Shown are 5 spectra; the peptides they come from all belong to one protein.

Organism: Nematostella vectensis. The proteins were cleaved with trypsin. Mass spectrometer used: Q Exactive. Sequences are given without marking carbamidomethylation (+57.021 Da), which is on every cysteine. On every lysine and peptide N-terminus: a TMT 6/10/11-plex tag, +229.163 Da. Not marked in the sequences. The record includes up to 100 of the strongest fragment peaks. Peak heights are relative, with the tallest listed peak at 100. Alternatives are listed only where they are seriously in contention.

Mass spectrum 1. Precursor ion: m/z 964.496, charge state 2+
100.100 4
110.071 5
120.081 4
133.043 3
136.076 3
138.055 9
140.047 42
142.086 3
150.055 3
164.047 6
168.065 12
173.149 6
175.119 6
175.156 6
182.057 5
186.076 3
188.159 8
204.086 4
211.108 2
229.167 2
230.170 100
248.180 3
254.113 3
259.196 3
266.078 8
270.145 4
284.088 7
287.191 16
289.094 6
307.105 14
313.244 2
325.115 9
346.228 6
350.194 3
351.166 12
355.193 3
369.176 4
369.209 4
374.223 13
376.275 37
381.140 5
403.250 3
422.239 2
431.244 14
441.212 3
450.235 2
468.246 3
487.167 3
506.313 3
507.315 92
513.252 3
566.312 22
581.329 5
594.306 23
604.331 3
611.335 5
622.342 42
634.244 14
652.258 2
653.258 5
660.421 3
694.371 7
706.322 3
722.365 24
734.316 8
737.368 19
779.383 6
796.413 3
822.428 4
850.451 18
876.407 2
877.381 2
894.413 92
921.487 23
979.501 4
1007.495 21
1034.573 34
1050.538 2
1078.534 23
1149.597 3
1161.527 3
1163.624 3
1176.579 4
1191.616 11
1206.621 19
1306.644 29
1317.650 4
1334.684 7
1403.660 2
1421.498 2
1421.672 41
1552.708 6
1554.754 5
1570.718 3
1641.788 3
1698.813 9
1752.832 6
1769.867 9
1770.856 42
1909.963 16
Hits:
1) GSGYQGDIALDDMK, 0.99
Fragment matches: 376.28 -> y1 +K, 507.32 -> y2 +M, 622.34 -> y3 +D, 737.37 -> y4 +D, 850.45 -> y5 +L, 921.49 -> y6 +A, 1034.57 -> y7 +I, 1149.60 -> y8 +D, 1206.62 -> y9 +G, 1334.68 -> y10 +Q, 1554.75 -> y12 +GY, 1641.79 -> y13 +S, 287.19 -> b1 +G, 374.22 -> b2 +S, 431.24 -> b3 +G, 594.31 -> b4 +Y, 722.37 -> b5 +Q, 779.38 -> b6 +G, 894.41 -> b7 +D, 1007.50 -> b8 +I, 1078.53 -> b9 +A, 1191.62 -> b10 +L, 1306.64 -> b11 +D, 1421.67 -> b12 +D, 1552.71 -> b13 +M, 604.33 -> y3-H2O, 1317.65 -> y10-NH3, 876.41 -> b7-H2O, 877.38 -> b7-NH3, 1403.66 -> b12-H2O, 259.20 -> a1, 346.23 -> a2, 403.25 -> a3, 566.31 -> a4, 694.37 -> a5, 979.50 -> a8, 1050.54 -> a9, 1163.62 -> a10, 136.08 -> Y immonium, 230.17 -> tag ion

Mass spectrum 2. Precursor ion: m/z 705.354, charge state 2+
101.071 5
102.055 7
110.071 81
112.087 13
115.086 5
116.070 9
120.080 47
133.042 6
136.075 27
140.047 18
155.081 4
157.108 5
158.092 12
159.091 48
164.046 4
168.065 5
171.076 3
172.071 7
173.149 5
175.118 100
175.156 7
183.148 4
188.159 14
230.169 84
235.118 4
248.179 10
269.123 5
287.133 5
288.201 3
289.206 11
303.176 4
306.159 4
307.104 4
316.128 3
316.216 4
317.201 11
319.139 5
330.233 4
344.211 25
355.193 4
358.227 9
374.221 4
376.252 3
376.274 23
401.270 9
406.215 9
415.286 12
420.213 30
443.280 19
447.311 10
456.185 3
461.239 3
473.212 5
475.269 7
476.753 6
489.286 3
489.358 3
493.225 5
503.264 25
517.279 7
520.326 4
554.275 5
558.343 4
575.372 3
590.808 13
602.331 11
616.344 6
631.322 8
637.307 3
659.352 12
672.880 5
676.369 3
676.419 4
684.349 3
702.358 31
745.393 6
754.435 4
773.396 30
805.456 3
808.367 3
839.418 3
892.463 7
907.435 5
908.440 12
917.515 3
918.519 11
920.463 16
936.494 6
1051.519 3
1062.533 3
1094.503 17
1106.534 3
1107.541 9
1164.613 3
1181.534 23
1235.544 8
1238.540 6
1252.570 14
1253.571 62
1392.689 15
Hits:
1) SGEVGNFWER, 0.99
Fragment matches: 175.12 -> y1 +R, 637.31 -> y4 +FWE, 808.37 -> y6 +GN, 907.44 -> y7 +V, 317.20 -> b1 +S, 374.22 -> b2 +G, 503.26 -> b3 +E, 602.33 -> b4 +V, 659.35 -> b5 +G, 773.40 -> b6 +N, 920.46 -> b7 +F, 1106.53 -> b8 +W, 157.11 -> y1-H2O, 158.09 -> y1-NH3, 287.13 -> y2-NH3, 473.21 -> y3-NH3, 289.21 -> a1, 475.27 -> a3, 892.46 -> a7, 319.14 -> internal GNF, 102.06 -> E immonium, 112.09 -> R-NH3 immonium, 120.08 -> F immonium, 159.09 -> W immonium, 230.17 -> tag ion

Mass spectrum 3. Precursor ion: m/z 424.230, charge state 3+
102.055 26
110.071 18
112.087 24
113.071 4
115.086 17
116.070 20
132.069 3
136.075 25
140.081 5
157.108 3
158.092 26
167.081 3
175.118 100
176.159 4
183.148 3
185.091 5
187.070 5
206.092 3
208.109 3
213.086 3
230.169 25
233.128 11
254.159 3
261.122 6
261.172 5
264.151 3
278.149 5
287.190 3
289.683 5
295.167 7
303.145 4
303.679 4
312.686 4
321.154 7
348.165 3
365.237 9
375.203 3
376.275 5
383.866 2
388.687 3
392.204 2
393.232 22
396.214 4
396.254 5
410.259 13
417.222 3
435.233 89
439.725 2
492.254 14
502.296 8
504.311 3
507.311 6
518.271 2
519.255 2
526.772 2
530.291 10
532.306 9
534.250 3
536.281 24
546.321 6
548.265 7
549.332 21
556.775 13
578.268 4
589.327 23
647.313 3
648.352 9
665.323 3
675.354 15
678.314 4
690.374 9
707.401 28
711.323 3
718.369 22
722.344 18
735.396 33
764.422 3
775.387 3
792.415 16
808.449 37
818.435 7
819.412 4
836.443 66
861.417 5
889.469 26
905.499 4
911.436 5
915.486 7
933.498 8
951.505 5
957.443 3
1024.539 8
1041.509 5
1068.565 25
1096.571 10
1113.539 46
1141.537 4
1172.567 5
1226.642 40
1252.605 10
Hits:
1) YRGETPYR, 0.99
Fragment matches: 175.12 -> y1 +R, 435.23 -> y3 +PY, 536.28 -> y4 +T, 665.32 -> y5 +E, 722.34 -> y6 +G, 439.73 -> y7^2 +R, 393.23 -> b1 +Y, 549.33 -> b2 +R, 303.68 -> b3^2 +G, 735.40 -> b4 +E, 836.44 -> b5 +T, 933.50 -> b6 +P, 157.11 -> y1-H2O, 158.09 -> y1-NH3, 321.15 -> y2-NH3, 417.22 -> y3-H2O, 518.27 -> y4-H2O, 519.26 -> y4-NH3, 647.31 -> y5-H2O, 861.42 -> y7-NH3, 532.31 -> b2-NH3, 589.33 -> b3-NH3, 295.17 -> b3-NH3^2, 718.37 -> b4-NH3, 818.44 -> b5-H2O, 819.41 -> b5-NH3, 915.49 -> b6-H2O, 365.24 -> a1, 707.40 -> a4, 808.45 -> a5, 905.50 -> a6, 187.07 -> internal GE, 233.13 -> internal PY-CO, 261.12 -> internal PY, 102.06 -> E immonium, 112.09 -> R-NH3 immonium, 136.08 -> Y immonium, 230.17 -> tag ion

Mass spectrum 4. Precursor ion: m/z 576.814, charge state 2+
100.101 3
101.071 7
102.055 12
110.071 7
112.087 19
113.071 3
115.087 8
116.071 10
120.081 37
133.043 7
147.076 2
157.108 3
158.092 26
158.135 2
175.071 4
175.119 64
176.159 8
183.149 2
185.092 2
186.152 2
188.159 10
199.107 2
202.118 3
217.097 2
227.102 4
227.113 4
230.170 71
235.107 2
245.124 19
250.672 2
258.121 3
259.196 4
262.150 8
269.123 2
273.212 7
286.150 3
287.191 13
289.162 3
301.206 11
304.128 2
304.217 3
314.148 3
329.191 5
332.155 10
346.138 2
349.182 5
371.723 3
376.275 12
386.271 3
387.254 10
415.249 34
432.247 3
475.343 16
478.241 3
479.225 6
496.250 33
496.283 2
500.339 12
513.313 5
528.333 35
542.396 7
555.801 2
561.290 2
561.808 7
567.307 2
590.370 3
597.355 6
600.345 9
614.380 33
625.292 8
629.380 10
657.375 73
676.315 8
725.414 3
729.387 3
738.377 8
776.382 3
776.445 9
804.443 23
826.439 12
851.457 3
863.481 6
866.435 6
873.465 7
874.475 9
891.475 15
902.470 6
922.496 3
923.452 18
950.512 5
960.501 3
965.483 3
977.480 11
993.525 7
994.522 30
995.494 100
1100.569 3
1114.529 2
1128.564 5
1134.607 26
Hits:
1) GQIEFSSR, 0.99
Fragment matches: 175.12 -> y1 +R, 262.15 -> y2 +S, 349.18 -> y3 +S, 496.25 -> y4 +F, 625.29 -> y5 +E, 738.38 -> y6 +I, 866.44 -> y7 +Q, 287.19 -> b1 +G, 415.25 -> b2 +Q, 528.33 -> b3 +I, 657.38 -> b4 +E, 804.44 -> b5 +F, 891.48 -> b6 +S, 157.11 -> y1-H2O, 158.09 -> y1-NH3, 245.12 -> y2-NH3, 332.16 -> y3-NH3, 478.24 -> y4-H2O, 479.23 -> y4-NH3, 873.47 -> b6-H2O, 960.50 -> b7-H2O, 259.20 -> a1, 387.25 -> a2, 500.34 -> a3, 629.38 -> a4, 776.45 -> a5, 863.48 -> a6, 147.08 -> internal SS-CO, 175.07 -> internal SS, 217.10 -> internal FS-H2O, 235.11 -> internal FS, 101.07 -> Q immonium, 102.06 -> E immonium, 112.09 -> R-NH3 immonium, 120.08 -> F immonium, 230.17 -> tag ion

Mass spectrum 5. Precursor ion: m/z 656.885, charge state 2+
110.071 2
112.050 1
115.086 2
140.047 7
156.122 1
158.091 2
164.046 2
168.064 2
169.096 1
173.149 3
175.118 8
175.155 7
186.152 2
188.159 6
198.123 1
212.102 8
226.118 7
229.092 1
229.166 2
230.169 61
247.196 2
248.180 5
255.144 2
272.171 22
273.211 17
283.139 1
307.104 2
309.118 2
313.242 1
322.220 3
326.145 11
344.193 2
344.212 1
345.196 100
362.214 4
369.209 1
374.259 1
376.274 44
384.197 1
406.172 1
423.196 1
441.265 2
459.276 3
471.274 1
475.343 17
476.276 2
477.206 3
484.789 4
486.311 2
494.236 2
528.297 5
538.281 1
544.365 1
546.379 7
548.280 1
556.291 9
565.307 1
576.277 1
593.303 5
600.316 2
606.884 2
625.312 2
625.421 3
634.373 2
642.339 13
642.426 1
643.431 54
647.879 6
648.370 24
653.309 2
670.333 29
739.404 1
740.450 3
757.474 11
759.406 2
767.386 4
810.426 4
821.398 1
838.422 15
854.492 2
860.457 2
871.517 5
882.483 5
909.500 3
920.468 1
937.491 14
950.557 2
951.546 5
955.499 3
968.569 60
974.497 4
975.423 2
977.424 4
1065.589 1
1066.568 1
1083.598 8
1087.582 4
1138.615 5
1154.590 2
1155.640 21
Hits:
1) DPNNPAVK, 0.99
Fragment matches: 376.27 -> y1 +K, 475.34 -> y2 +V, 546.38 -> y3 +A, 643.43 -> y4 +P, 322.22 -> y4^2, 757.47 -> y5 +N, 871.52 -> y6 +N, 968.57 -> y7 +P, 484.79 -> y7^2, 345.20 -> b1 +D, 556.29 -> b3 +PN, 670.33 -> b4 +N, 767.39 -> b5 +P, 838.42 -> b6 +A, 937.49 -> b7 +V, 625.42 -> y4-H2O, 740.45 -> y5-NH3, 854.49 -> y6-NH3, 951.55 -> y7-NH3, 476.28 -> y7-NH3^2, 538.28 -> b3-H2O, 653.31 -> b4-NH3, 821.40 -> b6-NH3, 920.47 -> b7-NH3, 528.30 -> a3, 642.34 -> a4, 810.43 -> a6, 909.50 -> a7, 647.88 -> prec-H2O^2, 648.37 -> prec-NH3^2, 169.10 -> internal PA, 212.10 -> internal PN, 229.09 -> internal NN, 283.14 -> internal NPA, 326.15 -> internal PNN, 423.20 -> internal PNNP, 494.24 -> internal PNNPA, 593.30 -> internal PNNPAV, 230.17 -> tag ion

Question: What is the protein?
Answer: MAM and LDL-receptor class A domain-containing protein (NEMVEDRAFT_v1g239043, A7RL31).